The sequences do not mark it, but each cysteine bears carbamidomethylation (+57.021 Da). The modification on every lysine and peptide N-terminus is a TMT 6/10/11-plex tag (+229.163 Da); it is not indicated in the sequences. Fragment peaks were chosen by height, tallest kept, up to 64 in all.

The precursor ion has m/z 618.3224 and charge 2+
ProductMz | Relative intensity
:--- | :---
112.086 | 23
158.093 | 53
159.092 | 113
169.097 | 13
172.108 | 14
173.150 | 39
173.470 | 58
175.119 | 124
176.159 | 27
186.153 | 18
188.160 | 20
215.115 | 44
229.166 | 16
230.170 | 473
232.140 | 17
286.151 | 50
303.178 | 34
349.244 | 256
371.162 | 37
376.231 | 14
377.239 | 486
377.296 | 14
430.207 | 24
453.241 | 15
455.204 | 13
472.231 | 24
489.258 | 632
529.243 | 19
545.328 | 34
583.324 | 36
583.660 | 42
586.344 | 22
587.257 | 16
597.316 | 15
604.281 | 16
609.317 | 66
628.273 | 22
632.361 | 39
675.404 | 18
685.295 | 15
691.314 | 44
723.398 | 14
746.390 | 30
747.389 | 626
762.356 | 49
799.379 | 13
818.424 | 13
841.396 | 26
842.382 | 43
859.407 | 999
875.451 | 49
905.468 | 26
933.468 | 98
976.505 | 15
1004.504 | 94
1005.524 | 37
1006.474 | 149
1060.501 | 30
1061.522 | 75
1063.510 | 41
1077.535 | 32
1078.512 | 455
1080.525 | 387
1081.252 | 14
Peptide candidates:
* FPASDWAGR: 99%
Mods: only the fixed ones; Chemical formula: C54[13C]4H83N14[15N]O15; Calculated mass: 1234.6298 Da; Precursor mass error: +0.4 ppm; Matched intensity: 73%; Bonds covered: 8 of 8; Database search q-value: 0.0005; Source protein: SRCR domain-containing protein (CHLRE_02g099350v5, A0A2K3E279); Measured neutral mass: 1234.630 Da
Peak assignments: R-NH3 immonium (112.09) | y1-NH3 (158.09) | W immonium (159.09) | internal PA (169.10) | y1 (175.12) | y2-NH3 (215.12) | tag ion (230.17) | y2 (232.14) | y3-NH3 (286.15) | y3 (303.18) | a1 (349.24) | b1 (377.24) | y8++ (430.21) | y4-NH3 (472.23) | y4 (489.26) | b3 (545.33) | y5-NH3 (587.26) | y5 (604.28) | precursor-H2O++ (609.32) | internal PASDWA (628.27) | b4 (632.36) | y6 (691.31) | b5 (747.39) | y7 (762.36) | y8-H2O (841.40) | y8-NH3 (842.38) | y8 (859.41) | a6 (905.47) | b6 (933.47) | a7 (976.51) | b7 (1004.50) | b8 (1061.52)

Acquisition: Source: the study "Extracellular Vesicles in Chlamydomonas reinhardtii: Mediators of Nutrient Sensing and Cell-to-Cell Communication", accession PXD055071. Sample organism: Chlamydomonas reinhardtii. Sample details: material: extracellular vesicles from culture medium. The digesting enzyme was trypsin. Tandem mass spectra were obtained on Orbitrap Fusion by means of HCD fragmentation.